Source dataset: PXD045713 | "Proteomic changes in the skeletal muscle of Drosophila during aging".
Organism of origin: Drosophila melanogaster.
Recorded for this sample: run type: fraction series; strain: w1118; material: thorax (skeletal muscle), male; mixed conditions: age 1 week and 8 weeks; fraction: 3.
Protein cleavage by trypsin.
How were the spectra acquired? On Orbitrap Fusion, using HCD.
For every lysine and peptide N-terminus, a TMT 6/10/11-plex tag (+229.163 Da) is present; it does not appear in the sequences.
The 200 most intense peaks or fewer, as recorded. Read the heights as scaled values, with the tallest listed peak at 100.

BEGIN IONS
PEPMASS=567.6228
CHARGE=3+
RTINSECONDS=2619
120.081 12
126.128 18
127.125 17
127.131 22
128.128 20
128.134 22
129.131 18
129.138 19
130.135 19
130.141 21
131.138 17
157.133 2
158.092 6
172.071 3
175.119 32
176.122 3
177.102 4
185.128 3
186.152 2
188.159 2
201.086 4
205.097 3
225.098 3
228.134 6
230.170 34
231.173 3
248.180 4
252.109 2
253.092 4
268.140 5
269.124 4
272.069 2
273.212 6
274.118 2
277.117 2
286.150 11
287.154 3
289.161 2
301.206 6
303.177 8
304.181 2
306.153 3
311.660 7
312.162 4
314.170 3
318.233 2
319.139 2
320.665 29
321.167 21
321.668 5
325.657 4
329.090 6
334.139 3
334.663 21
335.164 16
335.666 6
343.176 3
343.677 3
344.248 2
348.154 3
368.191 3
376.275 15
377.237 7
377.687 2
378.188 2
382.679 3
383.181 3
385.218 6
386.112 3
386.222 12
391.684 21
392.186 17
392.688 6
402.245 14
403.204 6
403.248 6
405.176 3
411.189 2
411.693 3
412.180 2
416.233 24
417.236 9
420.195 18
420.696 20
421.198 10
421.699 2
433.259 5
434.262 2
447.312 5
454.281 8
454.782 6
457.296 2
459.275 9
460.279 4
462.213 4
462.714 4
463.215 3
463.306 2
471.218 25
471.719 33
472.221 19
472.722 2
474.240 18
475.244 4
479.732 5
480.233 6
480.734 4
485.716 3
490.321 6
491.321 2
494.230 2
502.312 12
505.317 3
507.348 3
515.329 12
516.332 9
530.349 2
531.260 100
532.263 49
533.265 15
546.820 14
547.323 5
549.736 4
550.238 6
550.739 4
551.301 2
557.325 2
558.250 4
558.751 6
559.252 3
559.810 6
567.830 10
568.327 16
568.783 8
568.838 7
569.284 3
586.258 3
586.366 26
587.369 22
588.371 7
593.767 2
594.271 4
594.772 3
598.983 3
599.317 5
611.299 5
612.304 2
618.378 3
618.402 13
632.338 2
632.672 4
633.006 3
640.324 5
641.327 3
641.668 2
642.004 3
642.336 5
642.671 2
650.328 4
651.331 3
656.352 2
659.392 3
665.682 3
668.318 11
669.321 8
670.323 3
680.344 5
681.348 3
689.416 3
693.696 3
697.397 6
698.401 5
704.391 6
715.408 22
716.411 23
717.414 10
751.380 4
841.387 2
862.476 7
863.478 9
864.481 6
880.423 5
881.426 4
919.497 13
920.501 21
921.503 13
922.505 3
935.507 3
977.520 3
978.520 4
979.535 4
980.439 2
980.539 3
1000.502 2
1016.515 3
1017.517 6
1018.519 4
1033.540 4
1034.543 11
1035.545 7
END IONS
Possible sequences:
  ADDHNGFEAIVQR | 99%
Molecular formula: C70[13C]4H114N21[15N]O24 | Calculated monoisotopic mass: 1699.8481 Da | Precursor mass error: -0.9 ppm | Matched intensity: 52% | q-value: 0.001 | Taxon: Drosophila melanogaster | Stretches of unproven order: none
Matched peaks:
120.08  imm(F)
126.13  reporter ion
127.13  reporter ion
127.13  reporter ion
128.13  reporter ion
128.13  reporter ion
129.13  reporter ion
129.14  reporter ion
130.14  reporter ion
130.14  reporter ion
131.14  reporter ion
157.13  int(AI-CO)
158.09  y1-NH3+
172.07  int(NG)
175.12  y1+
176.12  y1+ isotope
177.10  int(GF-CO)
185.13  int(AI)
201.09  int(EA)
205.10  int(GF)
225.10  int(DH-CO)
228.13  int(VQ)
230.17  cleaved tag
231.17  cleaved tag isotope
252.11  int(HN)
253.09  int(DH)
273.21  a1+
277.12  int(FE)
286.15  y2-NH3+
287.15  y2-NH3+ isotope
301.21  b1+
303.18  y2+
304.18  y2+ isotope
314.17  int(EAI)
319.14  int(NGF)
325.66  b4-H2O++
334.14  int(GFE)
334.66  b4++
335.16  b4++ isotope
335.67  b4++ 2nd isotope
348.15  int(FEA)
382.68  b5-H2O++
385.22  y3-NH3+
391.68  b5++
392.19  b5++ isotope
392.69  b5++ 2nd isotope
402.25  y3+
403.25  y3+ isotope
405.18  int(GFEA)
411.19  b6-H2O++
416.23  b2+
417.24  b2+ isotope
420.20  b6++
515.33  y4+
531.26  b3+
532.26  b3+ isotope
533.27  b3+ 2nd isotope
549.74  b8-NH3++
550.24  b8-NH3++ isotope
550.74  b8-NH3++ 2nd isotope
558.25  b8++
586.37  y5+
593.77  b9++
640.32  a4+
641.33  a4+ isotope
668.32  b4+
669.32  b4+ isotope
670.32  b4+ 2nd isotope
697.40  y6-H2O+
715.41  y6+
862.48  y7+
919.50  y8+
1016.52  y9-NH3+
1033.54  y9+